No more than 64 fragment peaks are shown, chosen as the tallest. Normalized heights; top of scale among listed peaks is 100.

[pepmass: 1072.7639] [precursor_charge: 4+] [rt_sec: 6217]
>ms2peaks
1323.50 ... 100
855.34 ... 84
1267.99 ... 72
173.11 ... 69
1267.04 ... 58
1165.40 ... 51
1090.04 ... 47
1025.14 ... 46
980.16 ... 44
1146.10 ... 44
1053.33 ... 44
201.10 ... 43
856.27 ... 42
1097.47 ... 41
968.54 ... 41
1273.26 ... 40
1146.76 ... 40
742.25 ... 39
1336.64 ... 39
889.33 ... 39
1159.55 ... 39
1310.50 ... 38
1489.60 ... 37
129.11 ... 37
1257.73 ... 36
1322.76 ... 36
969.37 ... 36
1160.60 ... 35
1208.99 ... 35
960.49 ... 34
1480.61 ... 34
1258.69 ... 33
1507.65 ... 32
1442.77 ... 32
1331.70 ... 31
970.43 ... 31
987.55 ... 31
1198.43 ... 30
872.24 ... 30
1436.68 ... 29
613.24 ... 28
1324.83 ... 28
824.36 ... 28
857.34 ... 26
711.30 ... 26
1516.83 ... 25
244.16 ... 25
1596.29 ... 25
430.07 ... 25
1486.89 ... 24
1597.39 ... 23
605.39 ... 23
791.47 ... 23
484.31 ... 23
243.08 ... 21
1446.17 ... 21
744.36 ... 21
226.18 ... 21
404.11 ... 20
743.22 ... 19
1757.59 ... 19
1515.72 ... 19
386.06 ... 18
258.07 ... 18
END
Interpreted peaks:
404.11 y3 +QEK
889.33 y7
960.49 y16++
1025.14 y17++ +E
1146.10 y19++ +LE
1267.04 y21++ +NQ
1596.29 y27++
613.24 b6
742.25 b7 +E
855.34 b8 +L
968.54 b9 +L
1097.47 b10 +E
129.11 y1-H2O
258.07 y2-H2O
386.06 y3-H2O
743.22 b7 isotope
856.27 b8 isotope
Proposed peptide: AAHYGLELLESQSDLQNQLEEQRNEMTGTIENLEQEK
Certainty: 90%
PTMs: none
Molecular formula: C179H287N51O69S
Calculated monoisotopic mass: 4287.0237 Da
Mass error: +0.6 ppm
Bond coverage: 11 of 36
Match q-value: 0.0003
Precursor neutral mass: 4287.026 Da
Order taken from the database: A1-L6, S11-Q16, N17-Q18, L19-E20, Q22-I30, E31-E34, Q35-K37

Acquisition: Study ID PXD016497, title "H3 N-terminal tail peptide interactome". The biological material was derived from Xenopus laevis. The sample: material: egg extract; extract: biotinylated H3.3 N-terminal tail peptide pull-down, streptavidin beads. The sample was digested using trypsin. Acquisition: HCD on Orbitrap Fusion. Fragments were measured at unit resolution, so match them within 0.5 m/z.